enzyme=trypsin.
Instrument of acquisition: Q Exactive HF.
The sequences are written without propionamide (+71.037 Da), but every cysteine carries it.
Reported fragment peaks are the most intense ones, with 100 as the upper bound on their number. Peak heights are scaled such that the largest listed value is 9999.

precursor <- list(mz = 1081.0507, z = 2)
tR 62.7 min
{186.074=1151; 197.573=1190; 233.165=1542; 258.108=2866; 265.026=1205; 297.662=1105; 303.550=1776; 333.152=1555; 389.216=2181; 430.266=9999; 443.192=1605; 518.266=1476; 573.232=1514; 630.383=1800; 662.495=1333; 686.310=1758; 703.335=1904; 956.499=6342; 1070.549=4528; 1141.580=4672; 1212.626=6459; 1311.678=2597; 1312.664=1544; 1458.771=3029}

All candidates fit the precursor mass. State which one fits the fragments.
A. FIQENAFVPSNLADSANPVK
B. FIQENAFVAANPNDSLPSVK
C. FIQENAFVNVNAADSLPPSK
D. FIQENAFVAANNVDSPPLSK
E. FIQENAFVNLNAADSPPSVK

Choice B, FIQENAFVAANPNDSLPSVK. Tally of matched b and y ions: 6 for A, 11 for B, 6 for C, 9 for D and 7 for E.

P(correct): 0.99
Ions assigned: 430.266 [y4]; 630.383 [y6]; 956.499 [y9]; 1070.549 [y10]; 1141.580 [y11]; 1212.626 [y12]; 1311.678 [y13]; 1458.771 [y14]; 389.216 [b3]; 518.266 [b4]; 703.335 [b6]; 686.310 [b6-17]; 233.165 [a2]; 258.108 [internal-QE]; 443.192 [internal-QENA]